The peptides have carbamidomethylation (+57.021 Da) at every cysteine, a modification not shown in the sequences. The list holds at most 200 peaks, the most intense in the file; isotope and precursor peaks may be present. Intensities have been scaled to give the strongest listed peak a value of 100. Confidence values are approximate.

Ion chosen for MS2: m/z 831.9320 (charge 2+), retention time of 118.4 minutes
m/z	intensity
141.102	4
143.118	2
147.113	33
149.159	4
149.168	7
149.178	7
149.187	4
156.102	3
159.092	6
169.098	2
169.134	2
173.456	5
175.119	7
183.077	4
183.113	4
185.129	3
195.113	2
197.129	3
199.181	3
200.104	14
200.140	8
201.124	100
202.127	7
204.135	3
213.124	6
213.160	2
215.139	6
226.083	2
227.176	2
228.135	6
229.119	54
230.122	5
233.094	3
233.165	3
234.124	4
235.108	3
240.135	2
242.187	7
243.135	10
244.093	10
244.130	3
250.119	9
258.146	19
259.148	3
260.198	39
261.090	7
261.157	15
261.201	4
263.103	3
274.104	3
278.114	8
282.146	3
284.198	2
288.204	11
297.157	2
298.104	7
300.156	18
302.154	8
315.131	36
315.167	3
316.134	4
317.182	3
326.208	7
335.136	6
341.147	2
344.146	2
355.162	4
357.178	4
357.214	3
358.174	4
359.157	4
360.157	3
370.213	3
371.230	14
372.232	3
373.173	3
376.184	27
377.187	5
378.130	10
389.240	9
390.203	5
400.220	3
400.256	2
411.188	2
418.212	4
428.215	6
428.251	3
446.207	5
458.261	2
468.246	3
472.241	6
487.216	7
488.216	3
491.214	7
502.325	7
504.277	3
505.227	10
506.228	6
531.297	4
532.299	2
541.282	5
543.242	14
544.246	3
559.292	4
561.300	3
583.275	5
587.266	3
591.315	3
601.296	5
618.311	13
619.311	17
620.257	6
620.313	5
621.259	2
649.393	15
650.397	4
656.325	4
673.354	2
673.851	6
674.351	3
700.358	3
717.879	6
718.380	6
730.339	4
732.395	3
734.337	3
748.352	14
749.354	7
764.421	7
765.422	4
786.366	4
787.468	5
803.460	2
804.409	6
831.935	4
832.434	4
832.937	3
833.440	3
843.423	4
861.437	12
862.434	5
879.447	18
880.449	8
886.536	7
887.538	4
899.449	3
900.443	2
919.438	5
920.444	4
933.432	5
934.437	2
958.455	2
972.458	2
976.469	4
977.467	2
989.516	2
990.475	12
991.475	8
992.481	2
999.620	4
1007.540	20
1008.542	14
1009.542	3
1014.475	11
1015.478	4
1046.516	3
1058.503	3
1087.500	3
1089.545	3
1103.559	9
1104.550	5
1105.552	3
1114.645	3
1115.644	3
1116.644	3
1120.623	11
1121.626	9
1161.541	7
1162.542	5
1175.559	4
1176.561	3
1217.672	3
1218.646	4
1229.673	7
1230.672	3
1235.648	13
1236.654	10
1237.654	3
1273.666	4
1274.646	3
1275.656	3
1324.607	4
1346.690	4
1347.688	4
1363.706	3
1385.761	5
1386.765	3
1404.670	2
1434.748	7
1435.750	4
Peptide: DIAQDIKDDFLELK - near certain
Mods: none
Chemical formula: C74H119N17O26
Intensity explained: 55%
Bonds covered: 12 of 13
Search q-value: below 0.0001
Taxon: Fusobacterium nucleatum
Neutral mass: 1661.849 Da
Order taken from the database: D1-I2
Annotated peaks: 147.113 (y1) | 260.198 (y2) | 389.240 (y3) | 502.325 (y4) | 649.393 (y5) | 764.421 (y6) | 879.447 (y7) | 1007.540 (y8) | 504.277 (y8^2) | 1120.623 (y9) | 1235.648 (y10) | 1363.706 (y11) | 1434.748 (y12) | 717.879 (y12^2) | 229.119 (b2) | 300.156 (b3) | 428.215 (b4) | 543.242 (b5) | 656.325 (b6) | 899.449 (b8) | 1014.475 (b9) | 1161.541 (b10) | 242.187 (y2-18) | 371.230 (y3-18) | 861.437 (y7-18) | 1346.690 (y11-17) | 673.354 (y11-18^2) | 673.851 (y11-17^2) | 282.146 (b3-18) | 411.188 (b4-17) | 201.124 (a2) | 400.220 (a4) | 831.935 (precursor^2) | 185.129 (int. IA) | 200.104 (int. AQ) | 215.139 (int. LE-28) | 235.108 (int. DF-28) | 243.135 (int. LE) | 244.093 (int. QD) | 244.130 (int. KD) | 263.103 (int. DF) | 315.131 (int. AQD) | 357.178 (int. QDI) | 357.214 (int. DIK) | 359.157 (int. KDD) | 378.130 (int. DDF) | 390.203 (int. FLE) | 472.241 (int. DIKD) | 491.214 (int. DDFL) | 505.227 (int. DFLE) | 506.228 (int. KDDF) | 202.127 (a2 M+1) | 230.122 (b2 M+1) | 261.201 (y2 M+1) | 316.134 (int. AQD M+1) | 372.232 (y3-18 M+1) | 544.246 (b5 M+1) | 650.397 (y5 M+1) | 674.351 (y11-17^2 M+1) | 718.380 (y12^2 M+1) | 765.422 (y6 M+1) | 832.434 (precursor^2 M+1) | 832.937 (precursor^2 M+2) | 833.440 (precursor^2 M+3) | 862.434 (y7-18 M+1) | 880.449 (y7 M+1) | 1008.542 (y8 M+1) | 1009.542 (y8 M+2) | 1015.478 (b9 M+1) | 1121.626 (y9 M+1) | 1162.542 (b10 M+1) | 1236.654 (y10 M+1) | 1237.654 (y10 M+2) | 1347.688 (y11-17 M+1) | 1435.750 (y12 M+1)

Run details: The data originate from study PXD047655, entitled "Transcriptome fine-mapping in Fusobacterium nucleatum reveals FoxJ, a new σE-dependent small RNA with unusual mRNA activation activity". Sample species: Fusobacterium nucleatum subsp. nucleatum ATCC 23726. Sample details: strain: ATCC 23726; material: cells; genome: NZ_CP028109.1. The digesting enzyme was trypsin. Recorded with HCD fragmentation (instrument: Orbitrap Fusion).